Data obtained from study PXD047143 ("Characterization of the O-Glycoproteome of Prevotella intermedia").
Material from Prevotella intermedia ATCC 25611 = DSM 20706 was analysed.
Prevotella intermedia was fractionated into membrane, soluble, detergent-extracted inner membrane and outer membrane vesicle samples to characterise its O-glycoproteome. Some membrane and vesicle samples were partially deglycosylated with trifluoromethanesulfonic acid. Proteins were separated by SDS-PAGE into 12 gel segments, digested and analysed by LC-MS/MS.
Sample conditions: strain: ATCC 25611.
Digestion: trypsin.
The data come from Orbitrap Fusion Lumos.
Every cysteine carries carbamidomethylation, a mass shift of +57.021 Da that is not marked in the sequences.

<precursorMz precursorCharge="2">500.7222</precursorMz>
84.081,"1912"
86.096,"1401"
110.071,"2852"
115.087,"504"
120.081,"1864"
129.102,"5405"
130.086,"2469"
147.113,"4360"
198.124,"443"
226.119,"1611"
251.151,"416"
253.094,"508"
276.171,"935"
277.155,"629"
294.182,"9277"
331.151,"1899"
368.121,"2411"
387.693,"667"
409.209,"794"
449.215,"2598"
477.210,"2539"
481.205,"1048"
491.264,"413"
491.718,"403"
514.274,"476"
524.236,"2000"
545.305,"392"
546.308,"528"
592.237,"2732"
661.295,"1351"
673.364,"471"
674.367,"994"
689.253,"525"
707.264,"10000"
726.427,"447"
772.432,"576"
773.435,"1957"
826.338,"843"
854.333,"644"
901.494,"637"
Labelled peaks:
  147.113 y1
  294.182 y2
  409.209 y3
  524.236 y4
  661.295 y5
  331.151 y5^2+
  387.693 y6^2+
  477.210 b4
  592.237 b5
  707.264 b6
  854.333 b7
  129.102 y1-H2O
  130.086 y1-NH3
  276.171 y2-H2O
  277.155 y2-NH3
  689.253 b6-H2O
  449.215 a4
  826.338 a7
  491.718 p-H2O^2+
  251.151 LH internal
  253.094 HD internal
  368.121 HDD internal
  481.205 DLHD internal
  84.081 Imm-K-NH3
  86.096 Imm-L/I
  110.071 Imm-H
  120.081 Imm-F
Best match: [Gln->pyro-Glu]-QDLHDDFK
Match probability: 99%
Calculated monoisotopic mass: 999.4298 Da; Mass error: +0.1 ppm; Cleavages seen: 6 of 7; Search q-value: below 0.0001